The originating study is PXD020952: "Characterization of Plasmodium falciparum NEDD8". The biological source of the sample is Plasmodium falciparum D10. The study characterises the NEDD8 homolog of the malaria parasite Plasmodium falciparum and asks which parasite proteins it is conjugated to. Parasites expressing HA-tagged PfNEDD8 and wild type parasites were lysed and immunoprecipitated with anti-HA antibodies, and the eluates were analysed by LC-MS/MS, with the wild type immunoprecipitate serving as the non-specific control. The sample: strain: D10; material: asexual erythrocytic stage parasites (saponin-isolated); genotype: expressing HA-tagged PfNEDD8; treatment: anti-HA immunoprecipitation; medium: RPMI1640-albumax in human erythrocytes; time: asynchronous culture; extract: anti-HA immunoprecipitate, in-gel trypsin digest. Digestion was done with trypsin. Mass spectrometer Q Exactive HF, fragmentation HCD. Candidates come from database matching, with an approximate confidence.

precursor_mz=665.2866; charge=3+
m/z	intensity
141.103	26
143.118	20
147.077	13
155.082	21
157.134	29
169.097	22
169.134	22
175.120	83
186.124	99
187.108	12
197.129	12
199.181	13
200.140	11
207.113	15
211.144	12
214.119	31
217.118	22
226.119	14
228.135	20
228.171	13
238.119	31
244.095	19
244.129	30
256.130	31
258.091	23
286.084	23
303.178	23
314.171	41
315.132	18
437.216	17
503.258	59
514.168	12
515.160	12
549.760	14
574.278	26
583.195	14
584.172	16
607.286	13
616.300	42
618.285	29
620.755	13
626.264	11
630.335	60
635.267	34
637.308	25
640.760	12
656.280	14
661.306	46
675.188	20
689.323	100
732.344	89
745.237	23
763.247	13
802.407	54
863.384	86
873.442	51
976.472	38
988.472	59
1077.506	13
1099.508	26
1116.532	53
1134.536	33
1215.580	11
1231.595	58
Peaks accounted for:
- 175.120: y1
- 437.216: y3
- 574.278: y4
- 661.306: y5
- 732.344: y6
- 863.384: y7
- 976.472: y8
- 1077.506: y9
- 1134.536: y10
- 1231.595: y11
- 616.300: y11++
- 763.247: b6
- 1116.532: y10-H2O
- 286.084: b2-NH3
- 514.168: b4-H2O
- 515.160: b4-NH3
- 675.188: b5-NH3
- 745.237: b6-H2O
- 226.119: internal APG
- 238.119: internal PGT-H2O
- 256.130: internal PGT
Candidate peptides:
  QC[Propionamide]DNC[Carbamidomethyl]APGTLMASHFDR (prob. 70%)
  none of these (prob. 30%)